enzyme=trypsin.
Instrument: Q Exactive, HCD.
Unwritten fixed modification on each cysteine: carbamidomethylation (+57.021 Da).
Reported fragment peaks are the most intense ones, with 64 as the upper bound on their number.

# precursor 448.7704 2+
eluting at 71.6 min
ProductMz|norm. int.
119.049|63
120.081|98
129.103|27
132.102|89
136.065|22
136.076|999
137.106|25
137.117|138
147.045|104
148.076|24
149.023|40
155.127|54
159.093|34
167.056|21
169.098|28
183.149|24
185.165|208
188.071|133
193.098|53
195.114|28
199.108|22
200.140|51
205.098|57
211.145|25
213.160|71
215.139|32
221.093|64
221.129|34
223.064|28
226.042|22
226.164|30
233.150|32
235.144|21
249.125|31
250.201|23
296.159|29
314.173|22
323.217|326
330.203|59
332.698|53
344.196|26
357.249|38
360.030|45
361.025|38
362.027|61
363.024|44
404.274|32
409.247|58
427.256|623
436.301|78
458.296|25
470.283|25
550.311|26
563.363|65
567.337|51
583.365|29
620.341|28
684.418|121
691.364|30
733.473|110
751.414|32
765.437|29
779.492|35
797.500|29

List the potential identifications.
- YGLK(+8.01)PPTL (secure)

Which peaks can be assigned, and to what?
| m/z | ion |
|---|---|
| 132.102 | y1 +L |
| 233.150 | y2 +T |
| 330.203 | y3 +P |
| 427.256 | y4 +P |
| 563.363 | y5 +K(+8.01) |
| 733.473 | y7 +GL |
| 221.093 | b2 +YG |
| 470.283 | b4 +LK(+8.01) |
| 567.337 | b5 +P |
| 332.698 | b6++ +P |
| 765.437 | b7 +T |
| 215.139 | y2-H2O |
| 409.247 | y4-H2O |
| 550.311 | b5-NH3 |
| 193.098 | a2 |
| 195.114 | int(PP) |
| 199.108 | int(PT) |
| 250.201 | int(LK(+8.01)) |
| 296.159 | int(PPT) |
| 404.274 | int(GLK(+8.01)P) |
| 136.076 | Y immonium |